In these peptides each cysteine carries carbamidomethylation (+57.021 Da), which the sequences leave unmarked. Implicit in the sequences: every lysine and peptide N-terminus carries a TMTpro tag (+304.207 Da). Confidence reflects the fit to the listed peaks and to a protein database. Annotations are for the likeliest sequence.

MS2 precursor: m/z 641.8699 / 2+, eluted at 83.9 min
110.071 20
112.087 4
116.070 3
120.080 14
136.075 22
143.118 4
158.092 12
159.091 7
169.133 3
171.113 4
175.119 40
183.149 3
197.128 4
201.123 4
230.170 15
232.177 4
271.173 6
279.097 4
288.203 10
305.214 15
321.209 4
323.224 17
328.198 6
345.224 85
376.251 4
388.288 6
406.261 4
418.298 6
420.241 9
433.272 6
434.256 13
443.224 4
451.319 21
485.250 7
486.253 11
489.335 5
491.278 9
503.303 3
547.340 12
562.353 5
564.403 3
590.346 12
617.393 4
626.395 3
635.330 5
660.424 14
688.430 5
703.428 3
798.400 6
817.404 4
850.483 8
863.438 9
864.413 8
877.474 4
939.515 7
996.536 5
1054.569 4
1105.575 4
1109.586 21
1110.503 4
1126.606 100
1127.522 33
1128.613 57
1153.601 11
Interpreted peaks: 175.119 [y1 +R] | 288.203 [y2 +L] | 345.224 [y3 +G] | 434.256 [b1 +E] | 547.340 [b2 +L] | 660.424 [b3 +L] | 158.092 [y1-NH3] | 271.173 [y2-NH3] | 328.198 [y3-NH3] | 443.224 [y4-NH3] | 406.261 [a1] | 112.087 [immonium R-NH3] | 136.075 [immonium Y] | 305.214 [whole tag]
Peptide matches:
* ELLYDGLR (very strong, 99%)
Formula: C52[13C]7H96N12[15N]2O17 | Bond coverage: 6 of 7 | Order not shown by the fragments: Y4-D5

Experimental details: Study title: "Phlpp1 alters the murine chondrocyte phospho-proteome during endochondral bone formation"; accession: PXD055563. Sample organism: Mus musculus. Recorded for this sample: material: chondrocytes; extract: total protein (unenriched); fraction: 02. The protease used was trypsin. What were the spectra measured on? Orbitrap Fusion Lumos.